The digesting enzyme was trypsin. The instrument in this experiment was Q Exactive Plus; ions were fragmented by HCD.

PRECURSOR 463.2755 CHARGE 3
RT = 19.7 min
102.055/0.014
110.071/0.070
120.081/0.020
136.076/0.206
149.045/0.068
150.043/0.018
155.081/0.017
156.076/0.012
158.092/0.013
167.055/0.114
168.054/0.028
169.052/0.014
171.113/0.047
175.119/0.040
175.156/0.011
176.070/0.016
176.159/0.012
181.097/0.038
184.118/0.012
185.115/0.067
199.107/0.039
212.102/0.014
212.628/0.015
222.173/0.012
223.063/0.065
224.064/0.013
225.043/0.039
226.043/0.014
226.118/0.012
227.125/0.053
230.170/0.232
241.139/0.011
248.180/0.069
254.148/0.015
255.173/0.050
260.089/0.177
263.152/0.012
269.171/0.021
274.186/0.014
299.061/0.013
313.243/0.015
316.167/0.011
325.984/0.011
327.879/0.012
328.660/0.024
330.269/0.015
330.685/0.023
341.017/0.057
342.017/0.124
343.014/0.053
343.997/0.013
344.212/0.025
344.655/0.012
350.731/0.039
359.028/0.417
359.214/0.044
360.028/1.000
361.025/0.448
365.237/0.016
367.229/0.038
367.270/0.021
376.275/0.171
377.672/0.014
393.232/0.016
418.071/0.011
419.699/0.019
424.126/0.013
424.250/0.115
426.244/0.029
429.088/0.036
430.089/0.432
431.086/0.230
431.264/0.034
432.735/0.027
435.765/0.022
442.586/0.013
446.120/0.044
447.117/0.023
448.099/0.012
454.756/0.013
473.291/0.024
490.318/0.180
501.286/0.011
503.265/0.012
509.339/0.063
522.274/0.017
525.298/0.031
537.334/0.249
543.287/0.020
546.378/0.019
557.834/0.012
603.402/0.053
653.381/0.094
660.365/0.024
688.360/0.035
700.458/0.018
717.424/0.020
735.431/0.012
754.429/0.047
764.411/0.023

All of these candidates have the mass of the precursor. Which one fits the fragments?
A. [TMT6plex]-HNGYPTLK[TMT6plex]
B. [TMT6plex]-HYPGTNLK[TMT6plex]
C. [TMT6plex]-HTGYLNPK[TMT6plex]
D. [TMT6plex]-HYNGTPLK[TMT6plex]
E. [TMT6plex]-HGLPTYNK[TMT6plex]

Answer: E

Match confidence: near certain
Explained peaks: 537.334 is b3 | 230.170 is tag ion | 136.076 is imm(Y) | 490.318 is y2 | 376.275 is y1 | 424.250 is b2 | 653.381 is y3 | 110.071 is imm(H) | 509.339 is a3 | 754.429 is y4 | 359.214 is b5-H2O^2 | 367.229 is b1 | 426.244 is y5^2 | 473.291 is y2-NH3 | 269.171 is b3^2 | 717.424 is b5-H2O | 212.628 is b2^2 | 735.431 is b5 | 184.118 is b1^2